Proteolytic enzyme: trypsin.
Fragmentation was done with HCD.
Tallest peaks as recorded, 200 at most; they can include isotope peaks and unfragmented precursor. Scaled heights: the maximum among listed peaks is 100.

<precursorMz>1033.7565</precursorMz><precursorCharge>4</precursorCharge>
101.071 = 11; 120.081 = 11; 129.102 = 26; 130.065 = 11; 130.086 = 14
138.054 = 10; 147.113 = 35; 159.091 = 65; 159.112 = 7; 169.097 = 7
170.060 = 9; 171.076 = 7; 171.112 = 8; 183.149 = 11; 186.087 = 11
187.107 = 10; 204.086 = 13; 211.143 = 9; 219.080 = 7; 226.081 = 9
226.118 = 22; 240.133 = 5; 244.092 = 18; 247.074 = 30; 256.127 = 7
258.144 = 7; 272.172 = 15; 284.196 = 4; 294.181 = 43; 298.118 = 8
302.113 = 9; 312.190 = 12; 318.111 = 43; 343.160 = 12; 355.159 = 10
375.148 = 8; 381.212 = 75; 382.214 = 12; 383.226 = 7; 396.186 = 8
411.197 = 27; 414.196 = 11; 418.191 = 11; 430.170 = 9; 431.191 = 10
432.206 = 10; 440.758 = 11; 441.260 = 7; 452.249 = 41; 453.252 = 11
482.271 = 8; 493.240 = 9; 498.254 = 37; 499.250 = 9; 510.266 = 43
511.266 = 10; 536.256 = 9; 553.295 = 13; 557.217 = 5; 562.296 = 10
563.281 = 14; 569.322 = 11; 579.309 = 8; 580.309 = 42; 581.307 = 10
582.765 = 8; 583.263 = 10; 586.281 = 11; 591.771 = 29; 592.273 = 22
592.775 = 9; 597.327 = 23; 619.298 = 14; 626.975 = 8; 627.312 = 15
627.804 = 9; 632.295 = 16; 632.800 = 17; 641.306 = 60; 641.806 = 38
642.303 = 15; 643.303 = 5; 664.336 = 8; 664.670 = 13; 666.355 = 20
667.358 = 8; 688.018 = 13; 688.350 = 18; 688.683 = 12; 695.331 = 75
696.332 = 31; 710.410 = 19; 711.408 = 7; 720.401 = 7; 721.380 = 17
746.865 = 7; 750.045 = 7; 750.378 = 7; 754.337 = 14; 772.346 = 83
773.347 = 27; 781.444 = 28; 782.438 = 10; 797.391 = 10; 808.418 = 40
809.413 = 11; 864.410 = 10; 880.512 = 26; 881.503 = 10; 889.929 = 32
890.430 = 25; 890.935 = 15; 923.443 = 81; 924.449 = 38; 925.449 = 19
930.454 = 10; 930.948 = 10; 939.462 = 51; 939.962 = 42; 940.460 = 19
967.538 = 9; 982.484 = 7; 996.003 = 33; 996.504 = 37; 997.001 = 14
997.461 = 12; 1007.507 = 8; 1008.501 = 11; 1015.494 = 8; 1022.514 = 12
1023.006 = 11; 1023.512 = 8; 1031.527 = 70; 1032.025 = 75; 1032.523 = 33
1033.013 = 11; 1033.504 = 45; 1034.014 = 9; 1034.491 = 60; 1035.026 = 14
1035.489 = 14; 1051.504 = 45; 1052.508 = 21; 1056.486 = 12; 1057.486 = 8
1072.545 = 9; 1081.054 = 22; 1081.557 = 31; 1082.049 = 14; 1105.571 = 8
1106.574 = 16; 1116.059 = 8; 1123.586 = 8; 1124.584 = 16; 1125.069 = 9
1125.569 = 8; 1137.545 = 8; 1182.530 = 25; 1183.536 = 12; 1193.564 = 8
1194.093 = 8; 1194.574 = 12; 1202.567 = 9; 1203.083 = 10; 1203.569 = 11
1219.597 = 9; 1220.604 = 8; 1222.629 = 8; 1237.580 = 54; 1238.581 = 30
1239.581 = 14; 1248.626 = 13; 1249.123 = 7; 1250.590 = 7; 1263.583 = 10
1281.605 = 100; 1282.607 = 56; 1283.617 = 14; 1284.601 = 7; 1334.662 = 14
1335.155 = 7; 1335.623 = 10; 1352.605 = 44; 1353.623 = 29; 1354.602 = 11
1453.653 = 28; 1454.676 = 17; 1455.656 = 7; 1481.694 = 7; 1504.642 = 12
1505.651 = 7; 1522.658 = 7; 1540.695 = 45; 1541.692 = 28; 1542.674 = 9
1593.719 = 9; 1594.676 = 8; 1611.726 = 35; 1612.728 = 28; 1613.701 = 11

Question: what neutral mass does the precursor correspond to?
Applying (m/z − 1.00728) × 4 yields 4130.997 Da.

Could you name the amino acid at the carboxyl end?
Residue: lysine (K).

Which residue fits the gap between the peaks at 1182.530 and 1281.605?
Peak-to-peak difference 99.075; matches valine (V), residue mass 99.068.

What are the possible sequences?
SKDSPAGEPQGQVPLTADVLAVSSSVASTDWQDIDQASFK (99%)

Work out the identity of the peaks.
Imm-Q 101.071, Imm-F 120.081, y1-H2O+ 129.102, y1-NH3+ 130.086, y1+ 147.113, Imm-W 159.091, int(VS-CO) 159.112, int(PA) 169.097, int(AV) 171.112, int(PL-CO) 183.149, int(QG) 186.087, int(VS) 187.107, int(PL) 211.143, int(PQ) 226.118, int(AVS-H2O) 240.133, int(QD) 244.092, int(SPA) 256.127, int(AVS) 258.144, int(VLA) 284.196, y2+ 294.181, int(DW) 302.113, int(PLT) 312.190, int(EPQ) 355.159, int(ASTD) 375.148, y3+ 381.212, y3+ iso1 382.214, int(PLTA) 383.226, int(PQGQ) 411.197, b4+ 418.191, int(DWQ) 430.170, y4+ 452.249, y4+ iso1 453.252, int(PLTAD) 498.254, int(PQGQV) 510.266, int(PQGQV) iso1 511.266, y5-H2O+ 562.296, y5-NH3+ 563.281, y5+ 580.309, y5+ iso1 581.307, b12-H2O++ 582.765, b12-NH3++ 583.263, b6+ 586.281, b12++ 591.771, b12++ iso1 592.273, b12++ iso2 592.775, int(PLTADV) 597.327, y10++ 619.298, b13-H2O++ 632.295, b13-H2O++ iso1 632.800, b13++ 641.306, b13++ iso1 641.806, b13++ iso2 642.303, y6+ 695.331, y6+ iso1 696.332, b8-H2O+ 754.337, b8+ 772.346, b8+ iso1 773.347, y7+ 808.418, b18++ 889.929, b18++ iso1 890.430, b18++ iso2 890.935, y8+ 923.443, y8+ iso1 924.449, y8+ iso2 925.449, b19-H2O++ 930.454, b19-H2O++ iso1 930.948, b19++ 939.462, b19++ iso1 939.962, b19++ iso2 940.460, b20++ 996.003, b20++ iso1 996.504, b20++ iso2 997.001, b10+ 997.461, b21-H2O++ 1022.514, b21++ 1031.527, b21++ iso1 1032.025, b21++ iso2 1032.523, y9+ 1051.504, y9+ iso1 1052.508, b22-NH3++ 1072.545, b22++ 1081.054, b22++ iso1 1081.557, b23-NH3++ 1116.059, b12+ 1182.530, b12+ iso1 1183.536, y10+ 1237.580, y10+ iso1 1238.581, y10+ iso2 1239.581, b13-H2O+ 1263.583, b13+ 1281.605, b13+ iso1 1282.607, b13+ iso2 1283.617, y11+ 1352.605, y12+ 1453.653, y13+ 1540.695, y13+ iso1 1541.692, y14-H2O+ 1593.719, y14+ 1611.726, y14+ iso1 1612.728

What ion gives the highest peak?
m/z 1281.605 is due to b13+, that is, the first 13 residues (SKDSPAGEPQGQV), charge 1+.

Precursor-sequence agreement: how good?
The expected m/z is 1033.7553, making the error +1.2 ppm.

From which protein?
Testis-expressed protein 44 (TEX44, Q53QW1), residues 16 to 55.

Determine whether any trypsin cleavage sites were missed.
Cleavage was missed after K2, for a total of 1.